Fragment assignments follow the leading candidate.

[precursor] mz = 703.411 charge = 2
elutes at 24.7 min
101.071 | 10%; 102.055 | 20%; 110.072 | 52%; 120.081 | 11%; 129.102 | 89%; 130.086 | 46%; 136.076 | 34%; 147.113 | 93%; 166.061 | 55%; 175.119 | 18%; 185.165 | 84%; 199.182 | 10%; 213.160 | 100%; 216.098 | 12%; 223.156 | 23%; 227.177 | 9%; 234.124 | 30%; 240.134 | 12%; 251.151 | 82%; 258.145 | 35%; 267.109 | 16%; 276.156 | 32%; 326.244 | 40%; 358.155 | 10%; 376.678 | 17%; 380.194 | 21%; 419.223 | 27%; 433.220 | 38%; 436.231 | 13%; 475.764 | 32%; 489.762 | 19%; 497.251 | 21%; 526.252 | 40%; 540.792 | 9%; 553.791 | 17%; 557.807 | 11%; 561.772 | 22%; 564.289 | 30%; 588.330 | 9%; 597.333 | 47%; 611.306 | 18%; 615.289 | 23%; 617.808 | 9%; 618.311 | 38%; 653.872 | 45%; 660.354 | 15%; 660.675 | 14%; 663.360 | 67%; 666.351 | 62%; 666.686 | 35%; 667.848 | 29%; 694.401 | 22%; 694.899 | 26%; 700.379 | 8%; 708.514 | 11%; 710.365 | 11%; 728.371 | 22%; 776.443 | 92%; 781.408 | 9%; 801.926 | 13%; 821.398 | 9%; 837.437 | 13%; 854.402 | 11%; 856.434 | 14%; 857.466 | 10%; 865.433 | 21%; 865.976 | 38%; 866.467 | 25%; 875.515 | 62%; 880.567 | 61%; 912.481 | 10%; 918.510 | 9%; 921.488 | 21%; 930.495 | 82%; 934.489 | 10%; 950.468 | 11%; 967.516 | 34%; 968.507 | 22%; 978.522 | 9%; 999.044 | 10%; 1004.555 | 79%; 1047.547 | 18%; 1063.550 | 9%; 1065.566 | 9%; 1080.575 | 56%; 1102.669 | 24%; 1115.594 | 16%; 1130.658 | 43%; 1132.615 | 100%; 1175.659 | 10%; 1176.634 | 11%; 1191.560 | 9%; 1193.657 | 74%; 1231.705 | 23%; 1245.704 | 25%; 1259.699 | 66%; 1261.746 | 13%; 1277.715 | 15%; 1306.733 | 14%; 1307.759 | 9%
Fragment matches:
102.055 → imm(E)
129.102 → y1-H2O
130.086 → y1-NH3
136.076 → imm(Y)
147.113 → y1
185.165 → a2
213.160 → b2
258.145 → y2-H2O
276.156 → y2
326.244 → b3
526.252 → y4
540.792 → y9(2+)
588.330 → y10-H2O(2+)
597.333 → y10(2+)
653.872 → y11(2+)
694.401 → precursor-H2O(2+)
694.899 → precursor-NH3(2+)
708.514 → b6
854.402 → y7
880.567 → b8
950.468 → y8-NH3
1063.550 → y9-NH3
1080.575 → y9
1102.669 → a10
1130.658 → b10
1176.634 → y10-NH3
1193.657 → y10
1231.705 → a11
1259.699 → b11
1306.733 → y11
Candidate sequences:
1. VLLIIRGDSYEK, very high, 99%
Molecular formula: C64H108N16O19; Theoretical neutral mass: 1404.7977 Da; Explained intensity: 40%; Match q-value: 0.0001; Source protein: DUF356 domain-containing protein (MMP1473, Q6LX79); Protein's organism: Methanococcus maripaludis
Likely co-fragmented peptide: IHEKYGHIQEVIVQNFR (3+), giving y1 175.119, b2 251.151, b3 380.194, y3 436.231, y4 564.289, y5 663.360, b6 728.371, y6 776.443, b7 865.433, y7 875.515, b8 978.522, y8 1004.555, y9 1132.615, y10 1245.704

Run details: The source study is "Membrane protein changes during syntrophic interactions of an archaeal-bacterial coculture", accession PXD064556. The study's record names Nitratidesulfovibrio vulgaris str. Hildenborough and Methanococcus maripaludis S2. The digestion used trypsin. MS instrument: Orbitrap Exploris 480 | fragmentation: HCD.